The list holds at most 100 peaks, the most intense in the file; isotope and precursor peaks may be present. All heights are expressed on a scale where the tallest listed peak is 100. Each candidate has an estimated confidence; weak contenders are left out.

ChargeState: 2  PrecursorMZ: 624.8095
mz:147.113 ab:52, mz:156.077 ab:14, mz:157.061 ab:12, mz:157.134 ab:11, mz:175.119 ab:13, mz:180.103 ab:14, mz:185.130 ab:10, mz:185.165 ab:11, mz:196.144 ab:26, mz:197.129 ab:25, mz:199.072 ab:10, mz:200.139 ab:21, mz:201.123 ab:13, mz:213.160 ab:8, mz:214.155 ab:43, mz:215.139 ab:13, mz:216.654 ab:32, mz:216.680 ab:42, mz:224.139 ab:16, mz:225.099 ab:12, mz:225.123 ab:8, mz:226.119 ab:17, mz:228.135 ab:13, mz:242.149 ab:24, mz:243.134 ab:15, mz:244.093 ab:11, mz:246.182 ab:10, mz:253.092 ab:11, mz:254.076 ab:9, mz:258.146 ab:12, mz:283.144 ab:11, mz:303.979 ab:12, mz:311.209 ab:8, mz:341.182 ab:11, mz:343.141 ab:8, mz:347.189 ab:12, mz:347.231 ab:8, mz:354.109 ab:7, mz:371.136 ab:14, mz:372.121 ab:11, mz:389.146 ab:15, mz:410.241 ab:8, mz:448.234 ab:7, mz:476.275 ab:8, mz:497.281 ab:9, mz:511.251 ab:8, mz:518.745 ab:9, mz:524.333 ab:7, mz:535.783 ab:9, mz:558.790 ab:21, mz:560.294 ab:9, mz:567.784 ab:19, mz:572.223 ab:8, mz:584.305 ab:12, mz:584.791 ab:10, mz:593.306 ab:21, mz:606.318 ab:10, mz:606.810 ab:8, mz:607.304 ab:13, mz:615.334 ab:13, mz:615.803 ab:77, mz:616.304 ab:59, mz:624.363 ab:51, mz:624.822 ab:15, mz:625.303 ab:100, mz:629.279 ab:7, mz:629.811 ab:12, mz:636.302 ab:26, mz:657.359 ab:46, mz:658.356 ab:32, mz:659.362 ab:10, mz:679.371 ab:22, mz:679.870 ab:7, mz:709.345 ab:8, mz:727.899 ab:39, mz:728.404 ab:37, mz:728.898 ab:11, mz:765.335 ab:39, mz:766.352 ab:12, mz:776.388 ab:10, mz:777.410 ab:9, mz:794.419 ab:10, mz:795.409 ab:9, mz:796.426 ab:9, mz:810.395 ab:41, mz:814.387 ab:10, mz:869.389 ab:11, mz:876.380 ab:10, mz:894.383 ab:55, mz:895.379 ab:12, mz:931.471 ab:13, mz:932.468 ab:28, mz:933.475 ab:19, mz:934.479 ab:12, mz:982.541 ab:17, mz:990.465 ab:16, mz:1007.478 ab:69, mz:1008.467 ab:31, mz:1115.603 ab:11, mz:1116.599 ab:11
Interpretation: QILEEC[Carbamidomethyl]ESLK
Confidence: 0.99
Modified residues: carbamidomethylation on C6; Molecular formula: C52H89N13O20S; Theoretical neutral mass: 1247.6068 Da; Explained intensity: 26%; Cleavages seen: 7 of 9; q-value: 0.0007; Precursor neutral mass: 1247.604 Da; Stretches of unproven order: Q1-I2, S8-L9
Peak assignments:
- y1, 147.113
- a2, 214.155
- b2-H2O, 224.139
- b2-NH3, 225.123
- b2, 242.149
- y3, 347.231
- y4, 476.275
- prec-H2O(2+), 615.803
- prec-H2O(2+) iso1, 616.304
- y5, 636.302
- y6, 765.335
- y7-H2O, 876.380
- y7, 894.383
- y8, 1007.478

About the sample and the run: The sample derives from Bos taurus. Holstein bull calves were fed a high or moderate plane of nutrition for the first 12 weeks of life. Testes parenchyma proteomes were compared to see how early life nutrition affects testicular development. Experimental condition: material: testes parenchyma. Digestion enzyme: trypsin. The spectra come from Q Exactive, and fragmentation was by HCD.